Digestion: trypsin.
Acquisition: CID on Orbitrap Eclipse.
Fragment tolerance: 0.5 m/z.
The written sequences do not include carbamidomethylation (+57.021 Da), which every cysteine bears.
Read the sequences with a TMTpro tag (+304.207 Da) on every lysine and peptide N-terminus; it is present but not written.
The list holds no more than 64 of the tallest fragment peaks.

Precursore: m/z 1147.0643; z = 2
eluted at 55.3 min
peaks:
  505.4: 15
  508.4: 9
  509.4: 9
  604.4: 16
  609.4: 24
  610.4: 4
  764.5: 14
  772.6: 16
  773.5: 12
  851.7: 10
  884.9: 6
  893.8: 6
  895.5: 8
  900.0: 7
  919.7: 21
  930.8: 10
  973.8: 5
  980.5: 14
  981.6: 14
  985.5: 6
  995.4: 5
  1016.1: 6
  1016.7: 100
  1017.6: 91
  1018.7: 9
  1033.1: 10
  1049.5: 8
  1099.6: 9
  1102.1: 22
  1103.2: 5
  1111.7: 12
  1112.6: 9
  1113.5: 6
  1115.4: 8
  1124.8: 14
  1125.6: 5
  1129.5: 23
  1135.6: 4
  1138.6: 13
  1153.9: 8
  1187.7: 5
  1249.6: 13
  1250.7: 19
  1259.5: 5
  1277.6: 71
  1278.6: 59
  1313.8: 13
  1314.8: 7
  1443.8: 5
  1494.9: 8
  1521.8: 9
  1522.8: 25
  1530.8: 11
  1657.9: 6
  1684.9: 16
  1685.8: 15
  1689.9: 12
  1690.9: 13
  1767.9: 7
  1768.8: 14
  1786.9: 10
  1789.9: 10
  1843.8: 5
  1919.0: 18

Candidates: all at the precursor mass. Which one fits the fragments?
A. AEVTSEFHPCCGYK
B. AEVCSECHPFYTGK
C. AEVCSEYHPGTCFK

Answer: B

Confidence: 0.99
Peak annotations: 505.4 [b2], 508.4 [y2], 604.4 [b3], 609.4 [y3], 610.4 [y3 isotope], 764.5 [b4], 772.6 [y4], 851.7 [b5], 919.7 [y5], 980.5 [b6], 1016.7 [y6], 1135.6 [y7-H2O], 1249.6 [a8], 1259.5 [b8-H2O], 1277.6 [b8], 1278.6 [b8 isotope], 1313.8 [y8], 1314.8 [y8 isotope], 1521.8 [b10], 1684.9 [b11], 1685.8 [b11 isotope], 1689.9 [y11], 1690.9 [y11 isotope], 1767.9 [b12-H2O]